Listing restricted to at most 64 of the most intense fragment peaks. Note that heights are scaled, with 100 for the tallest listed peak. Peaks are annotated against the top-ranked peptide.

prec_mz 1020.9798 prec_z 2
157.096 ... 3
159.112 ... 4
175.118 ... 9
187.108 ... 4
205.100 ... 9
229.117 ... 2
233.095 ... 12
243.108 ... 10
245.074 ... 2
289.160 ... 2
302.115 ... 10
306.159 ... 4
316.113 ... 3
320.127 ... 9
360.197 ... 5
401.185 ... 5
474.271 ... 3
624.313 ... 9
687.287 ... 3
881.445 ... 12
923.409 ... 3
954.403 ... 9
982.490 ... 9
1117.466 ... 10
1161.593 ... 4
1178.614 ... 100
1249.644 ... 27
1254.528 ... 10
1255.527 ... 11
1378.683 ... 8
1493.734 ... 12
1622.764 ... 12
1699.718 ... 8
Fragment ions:
y1: 175.12
y2: 289.16
y3: 360.20
y5: 624.31
y8: 881.45
y9: 982.49
y11: 1178.61
y12: 1249.64
y13: 1378.68
y14: 1493.73
y15: 1622.76
b2: 233.10
b3: 320.13
y11-NH3: 1161.59
b3-H2O: 302.12
b4-H2O: 401.19
a2: 205.10
int. SV-CO: 159.11
int. SV: 187.11
int. VE: 229.12
int. ED: 245.07
int. DEA: 316.11
Sequences that fit:
  TMSVEDEAPVTGTVTYANR, almost certain, 99%
Elemental formula: C85H137N23O33S
Precursor error: -0.9 ppm
Intensity explained: 78%
Bond coverage: 13 of 18
From protein: DUF2125 domain-containing protein (SPO3441, Q5LMX1)
Protein positions: 105-123
Specificity: one end was not made by the enzyme

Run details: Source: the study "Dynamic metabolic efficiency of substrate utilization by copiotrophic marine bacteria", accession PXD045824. Species listed for the study: Alteromonas macleodii and Ruegeria pomeroyi DSS-3. Sample conditions: strain: DSS-3; material: cells; medium: acetate. Peptides were produced with trypsin as the protease. The peptides were measured on Orbitrap Fusion.